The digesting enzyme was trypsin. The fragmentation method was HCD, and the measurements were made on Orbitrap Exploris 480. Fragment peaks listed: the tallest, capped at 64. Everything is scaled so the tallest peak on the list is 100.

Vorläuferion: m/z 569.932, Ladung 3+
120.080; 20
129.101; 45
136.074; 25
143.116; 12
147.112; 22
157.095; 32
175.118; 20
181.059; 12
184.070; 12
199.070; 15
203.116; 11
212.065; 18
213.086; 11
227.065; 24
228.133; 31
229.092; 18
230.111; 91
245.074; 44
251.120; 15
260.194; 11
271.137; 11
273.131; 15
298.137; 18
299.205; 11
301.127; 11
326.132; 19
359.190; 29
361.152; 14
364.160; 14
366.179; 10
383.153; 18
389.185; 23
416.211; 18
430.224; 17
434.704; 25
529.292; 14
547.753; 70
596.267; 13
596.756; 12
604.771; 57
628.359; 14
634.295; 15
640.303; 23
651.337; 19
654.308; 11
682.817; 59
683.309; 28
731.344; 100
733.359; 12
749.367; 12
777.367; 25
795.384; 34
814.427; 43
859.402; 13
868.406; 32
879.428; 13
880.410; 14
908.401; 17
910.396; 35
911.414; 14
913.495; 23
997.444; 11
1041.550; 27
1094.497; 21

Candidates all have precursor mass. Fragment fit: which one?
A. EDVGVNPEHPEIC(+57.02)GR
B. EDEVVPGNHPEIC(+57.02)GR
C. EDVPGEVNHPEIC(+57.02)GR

The answer is A, EDVGVNPEHPEIC(+57.02)GR.

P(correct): 0.99
Ion assignments: 175.118 [y1]; 634.295 [y5]; 731.344 [y6]; 366.179 [y6(2+)]; 868.406 [y7]; 434.704 [y7(2+)]; 997.444 [y8]; 1094.497 [y9]; 547.753 [y9(2+)]; 604.771 [y10(2+)]; 654.308 [y11(2+)]; 682.817 [y12(2+)]; 245.074 [b2]; 227.065 [b2-H2O]; 326.132 [b3-H2O]; 383.153 [b4-H2O]; 596.267 [b6-H2O]; 271.137 [internal GVN]; 364.160 [internal PEH]
Looks chimeric with: VGAVDAVVAPDK, 2+, precursor 570.82. Ions: 147.112 [y1]; 157.095 [b2]; 228.133 [b3]; 359.190 [y3]; 430.224 [y4]; 529.292 [y5]; 628.359 [y6]; 814.427 [y8]; 913.495 [y9]; 1041.550 [y11]